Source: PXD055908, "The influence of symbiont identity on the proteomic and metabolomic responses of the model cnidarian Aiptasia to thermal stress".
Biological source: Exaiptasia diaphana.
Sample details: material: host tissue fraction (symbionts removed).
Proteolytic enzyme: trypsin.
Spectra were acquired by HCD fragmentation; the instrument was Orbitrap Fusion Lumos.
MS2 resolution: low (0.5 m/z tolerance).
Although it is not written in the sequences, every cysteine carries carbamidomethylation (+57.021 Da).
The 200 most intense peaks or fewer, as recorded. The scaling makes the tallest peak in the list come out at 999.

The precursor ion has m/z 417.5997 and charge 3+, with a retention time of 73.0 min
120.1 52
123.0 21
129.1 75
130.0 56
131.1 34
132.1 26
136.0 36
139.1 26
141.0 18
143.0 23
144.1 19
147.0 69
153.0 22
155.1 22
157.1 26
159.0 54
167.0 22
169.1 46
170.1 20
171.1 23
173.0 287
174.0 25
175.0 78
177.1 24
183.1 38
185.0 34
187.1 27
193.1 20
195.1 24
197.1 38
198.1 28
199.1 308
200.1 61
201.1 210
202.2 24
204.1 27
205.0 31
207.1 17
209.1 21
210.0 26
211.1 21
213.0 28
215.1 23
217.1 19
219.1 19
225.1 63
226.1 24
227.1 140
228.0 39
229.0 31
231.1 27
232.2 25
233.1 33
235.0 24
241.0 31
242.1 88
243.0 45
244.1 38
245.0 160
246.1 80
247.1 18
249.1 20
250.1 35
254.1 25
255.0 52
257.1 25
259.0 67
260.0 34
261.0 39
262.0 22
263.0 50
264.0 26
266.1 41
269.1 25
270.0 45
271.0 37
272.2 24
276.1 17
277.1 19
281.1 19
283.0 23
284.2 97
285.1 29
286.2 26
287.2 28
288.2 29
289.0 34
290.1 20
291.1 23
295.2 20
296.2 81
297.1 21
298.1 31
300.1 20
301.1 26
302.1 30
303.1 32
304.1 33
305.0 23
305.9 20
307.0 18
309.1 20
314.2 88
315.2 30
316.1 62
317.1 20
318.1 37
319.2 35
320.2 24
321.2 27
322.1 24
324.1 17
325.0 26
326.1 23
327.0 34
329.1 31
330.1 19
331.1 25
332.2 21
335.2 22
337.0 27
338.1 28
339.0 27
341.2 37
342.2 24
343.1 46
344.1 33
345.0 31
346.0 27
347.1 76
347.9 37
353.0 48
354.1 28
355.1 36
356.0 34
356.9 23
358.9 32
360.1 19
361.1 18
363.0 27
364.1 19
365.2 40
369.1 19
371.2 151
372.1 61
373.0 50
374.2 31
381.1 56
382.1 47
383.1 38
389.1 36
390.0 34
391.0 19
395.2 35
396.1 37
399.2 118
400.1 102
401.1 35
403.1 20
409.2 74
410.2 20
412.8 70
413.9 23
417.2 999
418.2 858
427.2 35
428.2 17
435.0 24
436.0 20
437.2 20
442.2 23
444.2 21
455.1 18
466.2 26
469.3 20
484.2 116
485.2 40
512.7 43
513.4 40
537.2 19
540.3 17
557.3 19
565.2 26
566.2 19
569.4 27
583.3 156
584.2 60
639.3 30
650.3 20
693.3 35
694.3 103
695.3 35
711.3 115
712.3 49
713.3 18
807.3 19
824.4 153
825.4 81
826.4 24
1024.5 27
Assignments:
147.0,y1+ +K
284.2,y2+ +H
371.2,y3+ +S
484.2,y4+ +L
583.3,y5+ +V
711.3,y6+ +Q
824.4,y7+ +L
412.8,y7++
469.3,y8++ +L
1024.5,y9+ +S
512.7,y9++
569.4,y10++ +I
227.1,b2+ +LI
314.2,b3+ +S
427.2,b4+ +L
540.3,b5+ +L
266.1,y2-H2O+
466.2,y4-H2O+
209.1,b2-H2O+
296.2,b3-H2O+
199.1,a2+
485.2,y4+ isotope
584.2,y5+ isotope
712.3,y6+ isotope
825.4,y7+ isotope
Proposed sequence: LISLLQVLSHK
Reliability: 0.99
Modifications: none | Chemical formula: C58H103N15O15 | Theoretical neutral mass: 1249.7758 Da | Intensity explained: 20% | Cleavages seen: 10 of 10 | Protein: Calponin-homology (CH) domain-containing protein (A0A913WYH0) | Species: Exaiptasia diaphana